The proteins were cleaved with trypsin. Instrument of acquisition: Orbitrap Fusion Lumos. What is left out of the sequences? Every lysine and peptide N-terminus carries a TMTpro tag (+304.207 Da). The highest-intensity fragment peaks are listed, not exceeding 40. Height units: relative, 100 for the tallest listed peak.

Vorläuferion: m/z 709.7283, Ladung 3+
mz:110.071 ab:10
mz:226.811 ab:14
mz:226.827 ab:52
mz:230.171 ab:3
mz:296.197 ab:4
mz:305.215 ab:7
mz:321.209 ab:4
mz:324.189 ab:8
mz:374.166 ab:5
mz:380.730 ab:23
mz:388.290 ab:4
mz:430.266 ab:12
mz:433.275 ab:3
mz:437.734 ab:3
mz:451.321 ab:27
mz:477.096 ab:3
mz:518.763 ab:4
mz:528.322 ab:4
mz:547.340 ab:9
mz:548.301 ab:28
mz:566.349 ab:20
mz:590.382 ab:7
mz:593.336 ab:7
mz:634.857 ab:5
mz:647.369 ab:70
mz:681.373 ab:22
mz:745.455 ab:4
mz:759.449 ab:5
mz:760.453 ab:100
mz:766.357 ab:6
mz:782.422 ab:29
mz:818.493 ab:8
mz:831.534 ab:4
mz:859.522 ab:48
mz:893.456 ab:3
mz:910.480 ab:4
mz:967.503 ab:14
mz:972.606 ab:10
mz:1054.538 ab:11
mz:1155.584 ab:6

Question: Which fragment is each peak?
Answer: y1 = 451.321 | y2 = 566.349 | y3 = 681.373 | y4 = 782.422 | y5 = 910.480 | y6 = 967.503 | y7 = 1054.538 | y8 = 1155.584 | b2 = 433.275 | b3 = 548.301 | b4 = 647.369 | b5 = 760.453 | b6 = 859.522 | b7 = 972.606 | y5-NH3 = 893.456 | y7-H2O^2 = 518.763 | int. TSGQ = 374.166 | whole tag = 305.215

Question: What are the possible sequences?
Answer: GADVLVLTSGQTDN[Deamidated]K
Posterior probability: 99%

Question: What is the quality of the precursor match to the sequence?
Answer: Error in ppm: -4.0 (calculated m/z 709.7311).